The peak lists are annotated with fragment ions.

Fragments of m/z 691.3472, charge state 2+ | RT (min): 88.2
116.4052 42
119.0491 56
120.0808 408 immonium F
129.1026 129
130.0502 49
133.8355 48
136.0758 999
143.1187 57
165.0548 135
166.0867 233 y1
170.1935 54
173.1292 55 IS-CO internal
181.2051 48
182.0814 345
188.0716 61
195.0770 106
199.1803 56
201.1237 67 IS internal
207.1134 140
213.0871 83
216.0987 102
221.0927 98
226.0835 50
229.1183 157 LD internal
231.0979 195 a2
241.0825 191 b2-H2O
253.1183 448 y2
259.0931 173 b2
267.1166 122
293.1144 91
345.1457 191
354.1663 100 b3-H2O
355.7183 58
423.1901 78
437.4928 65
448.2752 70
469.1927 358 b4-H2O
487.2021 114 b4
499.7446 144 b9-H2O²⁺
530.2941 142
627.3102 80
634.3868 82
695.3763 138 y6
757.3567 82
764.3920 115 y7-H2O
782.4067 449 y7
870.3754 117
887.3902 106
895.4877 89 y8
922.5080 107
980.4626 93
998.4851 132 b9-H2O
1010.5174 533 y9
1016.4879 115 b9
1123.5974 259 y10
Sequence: EELDISKNSLSF (prob. 99%)
Modified residues: none
Molecular formula: C60H96N14O23
Calculated monoisotopic mass: 1380.6773 Da
Share of listed intensity explained: 52%
Bonds covered: 8 of 11
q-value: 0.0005
Protein match: Toll-like receptor 7 (TLR7, Q9NYK1)
Protein positions: 653-664
Organism: Homo sapiens
Neutral mass: 1380.680 Da
Order not fixed by the main ion series: K7-S9

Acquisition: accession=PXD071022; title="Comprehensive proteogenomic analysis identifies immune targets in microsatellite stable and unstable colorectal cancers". Biological source: Homo sapiens. Recorded for this sample: material: primary tumor tissue (colon); clinical group: colorectal signet ring cell carcinoma; extract: HLA class I peptides (W6/32 immunoprecipitation). Enzyme: none (no digestion step). The data come from Orbitrap Ascend.